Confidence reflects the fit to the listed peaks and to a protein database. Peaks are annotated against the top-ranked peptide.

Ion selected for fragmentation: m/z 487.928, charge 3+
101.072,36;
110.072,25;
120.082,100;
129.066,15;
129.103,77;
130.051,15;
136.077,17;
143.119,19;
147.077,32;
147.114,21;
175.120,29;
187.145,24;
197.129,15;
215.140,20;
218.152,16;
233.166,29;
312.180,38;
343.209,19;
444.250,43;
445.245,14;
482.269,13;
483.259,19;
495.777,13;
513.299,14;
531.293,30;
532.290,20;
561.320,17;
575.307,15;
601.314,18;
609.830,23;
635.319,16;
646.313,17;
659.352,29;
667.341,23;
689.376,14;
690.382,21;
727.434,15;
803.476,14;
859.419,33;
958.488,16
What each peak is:
y1+: 147.114
y2+: 218.152
y4+: 444.250
y6+: 646.313
y9+: 859.419
y10+: 958.488
y12++: 601.314
y1-H2O+: 129.103
a2+: 233.166
immonium F: 120.082
Putative peptide: FLDKVGGVSDPEAK (prob. 99%)
Modified residues: none; Theoretical neutral mass: 1460.7511 Da; Bond coverage: 7 of 13; Neutral mass: 1460.762 Da; Residues the ladder does not order: F1-L2, D3-K4, G6-V8, S9-D10, P11-E12

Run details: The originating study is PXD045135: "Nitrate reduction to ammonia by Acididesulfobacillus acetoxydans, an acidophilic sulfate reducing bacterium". Sample from Acididesulfobacillus acetoxydans. The peptides result from digestion with trypsin. Instrument used: Orbitrap Exploris 480. Fragmentation used: HCD.